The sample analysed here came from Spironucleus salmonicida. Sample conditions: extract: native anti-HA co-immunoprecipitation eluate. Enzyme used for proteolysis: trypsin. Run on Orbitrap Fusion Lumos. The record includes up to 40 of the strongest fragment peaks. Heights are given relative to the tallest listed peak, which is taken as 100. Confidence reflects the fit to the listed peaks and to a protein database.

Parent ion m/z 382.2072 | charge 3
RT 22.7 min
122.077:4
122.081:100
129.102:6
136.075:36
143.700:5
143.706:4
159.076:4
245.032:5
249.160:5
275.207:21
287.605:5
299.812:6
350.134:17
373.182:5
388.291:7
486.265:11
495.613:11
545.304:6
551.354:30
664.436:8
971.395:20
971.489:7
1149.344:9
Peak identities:
129.102 y1-H2O
136.075 immonium Y
275.207 y2
350.134 b3
388.291 y3
551.354 y4
664.436 y5
Best hit: YADMIYLKK (secure)
Modified residues: none; Formula: C54H85N11O14S; Bonds covered: 5 of 8; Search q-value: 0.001; From protein: fructose-bisphosphate aldolase (SS50377_10475, V6M755); Protein positions: 56-64; Protein's organism: Spironucleus salmonicida; Neutral mass: 1143.600 Da; Stretches of unproven order: Y1-D3